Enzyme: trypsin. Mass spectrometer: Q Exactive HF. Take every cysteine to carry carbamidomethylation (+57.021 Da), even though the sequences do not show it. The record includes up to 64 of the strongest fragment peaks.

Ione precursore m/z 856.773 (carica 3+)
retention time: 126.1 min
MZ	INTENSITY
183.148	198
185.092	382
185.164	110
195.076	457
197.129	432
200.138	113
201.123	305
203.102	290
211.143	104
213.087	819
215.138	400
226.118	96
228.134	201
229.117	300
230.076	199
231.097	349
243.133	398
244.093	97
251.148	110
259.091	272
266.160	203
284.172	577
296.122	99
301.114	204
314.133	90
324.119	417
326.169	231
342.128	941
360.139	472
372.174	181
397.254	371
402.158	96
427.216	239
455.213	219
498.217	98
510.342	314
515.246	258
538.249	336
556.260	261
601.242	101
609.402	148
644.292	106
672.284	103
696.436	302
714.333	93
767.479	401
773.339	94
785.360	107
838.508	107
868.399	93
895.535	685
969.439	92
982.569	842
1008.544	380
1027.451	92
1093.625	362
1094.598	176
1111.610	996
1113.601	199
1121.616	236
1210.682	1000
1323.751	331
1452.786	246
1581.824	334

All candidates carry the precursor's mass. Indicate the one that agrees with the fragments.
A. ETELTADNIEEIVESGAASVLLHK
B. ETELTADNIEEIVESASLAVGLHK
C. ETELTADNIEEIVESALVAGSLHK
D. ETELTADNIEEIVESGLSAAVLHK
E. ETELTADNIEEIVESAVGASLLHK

The peptide is ETELTADNIEEIVESGAASVLLHK (A). Ion types: b and y; matched: 16 for A, 11 for B, 11 for C, 12 for D and 12 for E.

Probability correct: 99%
Marked peaks: 1210.682 [y12], 1111.610 [y11], 342.128 [b3-H2O], 982.569 [y10], 213.087 [b2-H2O], 895.535 [y9], 284.172 [y2], 360.139 [b3], 197.129 [internal-LT-H2O], 767.479 [y7], 215.138 [internal-LT], 243.133 [internal-EL], 397.254 [y3], 231.097 [b2], 1581.824 [y15], 1323.751 [y13], 510.342 [y4], 201.123 [internal-VE-CO], 696.436 [y6], 229.117 [internal-VE], 203.102 [a2], 259.091 [internal-EE], 556.260 [b5-H2O], 1452.786 [y14], 455.213 [b4-H2O], 301.114 [internal-ADN], 266.160 [y2-H2O], 228.134 [internal-NI], 230.076 [internal-DN], 372.174 [internal-IEE], 1094.598 [y11-NH3], 609.402 [y5], 200.138 [internal-NI-CO], 251.148 [internal-LH], 838.508 [y8], 402.158 [internal-TADN], 969.439 [b9-H2O]